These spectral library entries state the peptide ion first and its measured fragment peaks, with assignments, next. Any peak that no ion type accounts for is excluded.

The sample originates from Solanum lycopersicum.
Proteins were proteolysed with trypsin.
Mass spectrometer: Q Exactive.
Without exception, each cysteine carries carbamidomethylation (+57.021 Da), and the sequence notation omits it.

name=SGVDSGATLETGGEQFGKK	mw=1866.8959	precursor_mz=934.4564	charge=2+
m/z	int	annotation
129.103	240	y1-H2O
244.131	197	b3
332.225	146	y3
359.157	235	b4
812.900	189	y16++
850.445	623	y8
925.938	175	precursor-NH3++
951.487	856	y9
1062.518	164	y10-H2O
1080.520	999	y10
1193.634	871	y11
1294.669	616	y12
1365.726	437	y13
Conf.: secure